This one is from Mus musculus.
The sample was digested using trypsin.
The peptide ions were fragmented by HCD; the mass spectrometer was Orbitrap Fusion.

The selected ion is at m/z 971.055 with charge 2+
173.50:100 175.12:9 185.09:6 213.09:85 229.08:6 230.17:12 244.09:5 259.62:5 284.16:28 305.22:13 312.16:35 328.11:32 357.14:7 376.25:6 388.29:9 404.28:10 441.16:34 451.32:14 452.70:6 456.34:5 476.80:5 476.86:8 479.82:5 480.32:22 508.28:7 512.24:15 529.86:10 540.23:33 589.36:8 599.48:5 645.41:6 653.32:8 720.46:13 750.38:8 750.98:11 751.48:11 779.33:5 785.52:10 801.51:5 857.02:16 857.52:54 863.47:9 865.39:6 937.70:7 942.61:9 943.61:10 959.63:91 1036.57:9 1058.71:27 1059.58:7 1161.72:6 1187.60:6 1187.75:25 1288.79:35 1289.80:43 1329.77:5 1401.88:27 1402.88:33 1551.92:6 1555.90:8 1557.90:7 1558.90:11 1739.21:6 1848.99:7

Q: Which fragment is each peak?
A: 175.12 = y1; 229.08 = b2; 305.22 = intact tag; 312.16 = internal PDV; 328.11 = internal DPD; 441.16 = b4; 512.24 = a5; 529.86 = y7^2; 540.23 = b5; 653.32 = b6; 750.98 = y11^2; 751.48 = y11^2 isotope; 785.52 = internal PAALK(+304.21); 857.02 = y13^2; 865.39 = b8-H2O; 942.61 = y6-NH3; 943.61 = y6-NH3 isotope; 959.63 = y6; 1058.71 = y7; 1187.75 = y8; 1288.79 = y9; 1289.80 = y9 isotope; 1401.88 = y10; 1402.88 = y10 isotope

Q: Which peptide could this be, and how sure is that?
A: (+42.01)-ADPDVLTEVPAALK(+304.21)R
ID confidence: 0.99

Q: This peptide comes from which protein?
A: General transcription factor IIE subunit 1 (Gtf2e1, Q9D0D5), residues 2 to 16; number of other genes with the same peptide: 1.

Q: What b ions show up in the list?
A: b2, b4, b5 and b6.